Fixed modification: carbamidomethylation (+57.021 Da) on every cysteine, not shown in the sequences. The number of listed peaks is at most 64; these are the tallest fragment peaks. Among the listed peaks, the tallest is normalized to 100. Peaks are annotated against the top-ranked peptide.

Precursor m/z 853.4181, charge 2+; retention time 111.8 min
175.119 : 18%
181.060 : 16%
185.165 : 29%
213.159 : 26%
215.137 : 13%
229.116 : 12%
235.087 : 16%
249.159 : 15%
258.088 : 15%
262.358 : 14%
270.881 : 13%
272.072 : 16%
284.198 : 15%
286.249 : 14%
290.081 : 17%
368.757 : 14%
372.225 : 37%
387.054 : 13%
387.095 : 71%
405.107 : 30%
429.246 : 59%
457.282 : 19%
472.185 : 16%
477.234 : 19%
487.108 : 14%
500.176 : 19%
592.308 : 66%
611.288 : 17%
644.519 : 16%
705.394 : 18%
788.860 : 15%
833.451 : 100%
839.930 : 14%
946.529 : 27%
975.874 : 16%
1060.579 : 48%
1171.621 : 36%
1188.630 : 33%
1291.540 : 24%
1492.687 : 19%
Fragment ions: {"372.225": "y3", "429.246": "y4", "592.308": "y5", "705.394": "y6", "833.451": "y8", "946.529": "y9", "1060.579": "y10", "1188.630": "y11", "290.081": "b2", "405.107": "b3", "1171.621": "y11-NH3", "272.072": "b2-H2O", "387.095": "b3-H2O", "500.176": "b4-H2O", "229.116": "internal DL"}
Peptide: ECDLQNLGAIYGPQK (firm, 99%)
Chemical formula: C73H116N20O25S
Share of listed intensity explained: 58%
Backbone bonds with an ion: 10 of 14
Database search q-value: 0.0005
Species: Aquifex aeolicus
Measured neutral mass: 1704.822 Da
Termini: one end was not made by the enzyme
Residues the ladder does not order: E1-C2, G8-A9, P13-K15

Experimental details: The sample originates from Aquifex aeolicus. The sample: strain: VF5; material: cells; medium: SME mineral medium with thiosulfate under H2/CO2; time: late exponential phase; extract: total protein extract (5% SDS), S-Trap digestion. Digestion: trypsin. Spectra were acquired by HCD fragmentation; the instrument was Q Exactive.